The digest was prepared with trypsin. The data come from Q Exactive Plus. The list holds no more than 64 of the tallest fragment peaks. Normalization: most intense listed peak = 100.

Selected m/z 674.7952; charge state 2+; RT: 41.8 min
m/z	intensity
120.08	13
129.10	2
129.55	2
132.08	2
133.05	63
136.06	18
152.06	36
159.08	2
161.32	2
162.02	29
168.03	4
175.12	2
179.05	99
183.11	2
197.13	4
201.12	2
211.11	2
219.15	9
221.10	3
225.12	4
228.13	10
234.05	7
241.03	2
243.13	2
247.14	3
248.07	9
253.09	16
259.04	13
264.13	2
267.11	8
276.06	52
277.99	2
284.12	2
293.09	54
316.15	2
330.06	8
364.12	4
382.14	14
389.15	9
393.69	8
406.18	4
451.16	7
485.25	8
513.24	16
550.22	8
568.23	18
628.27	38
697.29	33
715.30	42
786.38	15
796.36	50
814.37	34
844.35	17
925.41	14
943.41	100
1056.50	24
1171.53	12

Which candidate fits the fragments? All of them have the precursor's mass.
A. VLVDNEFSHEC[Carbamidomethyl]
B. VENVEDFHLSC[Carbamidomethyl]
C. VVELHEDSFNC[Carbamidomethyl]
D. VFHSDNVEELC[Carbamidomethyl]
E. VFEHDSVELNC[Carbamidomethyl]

Answer: E
Matches (b and y ions) = 1 for A, 1 for B, 3 for C, 3 for D and 10 for E.

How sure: high, 99%
Fragment matches: 179.05: y1, 293.09: y2, 406.18: y3, 247.14: b2, 513.24: b4, 628.27: b5, 715.30: b6, 814.37: b7, 943.41: b8, 1056.50: b9, 276.06: y2-NH3, 389.15: y3-NH3, 697.29: b6-H2O, 796.36: b7-H2O, 925.41: b8-H2O, 219.15: a2, 485.25: a4, 786.38: a7, 225.12: internal EL-H2O, 228.13: internal LN, 243.13: internal EL, 253.09: internal HD, 267.11: internal EH, 316.15: internal SVE, 364.12: internal EHD-H2O, 382.14: internal EHD, 120.08: imm. F